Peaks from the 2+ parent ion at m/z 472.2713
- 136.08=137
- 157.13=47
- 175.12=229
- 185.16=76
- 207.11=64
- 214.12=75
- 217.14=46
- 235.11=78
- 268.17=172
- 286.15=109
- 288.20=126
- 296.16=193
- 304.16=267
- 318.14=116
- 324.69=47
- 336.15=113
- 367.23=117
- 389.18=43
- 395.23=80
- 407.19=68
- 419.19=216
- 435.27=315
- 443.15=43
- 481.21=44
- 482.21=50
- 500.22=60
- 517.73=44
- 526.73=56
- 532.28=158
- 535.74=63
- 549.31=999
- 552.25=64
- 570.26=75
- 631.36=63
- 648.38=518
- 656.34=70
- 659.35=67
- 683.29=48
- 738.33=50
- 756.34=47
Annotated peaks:
549.31 → y4
648.38 → y5
435.27 → y3
175.12 → y1
296.16 → b3
268.17 → a3
288.20 → y2
367.23 → a4
395.23 → b4
214.12 → internal-VN
656.34 → b6
631.36 → y5-NH3
324.69 → y5++
Leading candidate: [Gln->pyro-Glu]-QAIVNFIR (confident)
PTMs: cyclisation to pyroglutamate on the N-terminus | Monoisotopic mass: 942.5287 Da | Precursor mass error: -0.7 ppm | Explained intensity: 57% | Bonds covered: 5 of 7 | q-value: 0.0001 | Protein: Uncharacterized protein sll1526 (sll1526, P74360) | Residues: 130-137 | Species: Synechocystis sp. | Neutral mass: 942.528 Da | Order not fixed by the main ion series: Q1-I3

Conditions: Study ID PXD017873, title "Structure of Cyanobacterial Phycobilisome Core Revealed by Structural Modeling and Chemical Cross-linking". Organism of origin: Synechocystis sp. PCC 6803 substr. GT-S. Experimental condition: treatment: BS3 chemical cross-linking. Cleaved with trypsin. The experiment used Q Exactive HF as its mass spectrometer.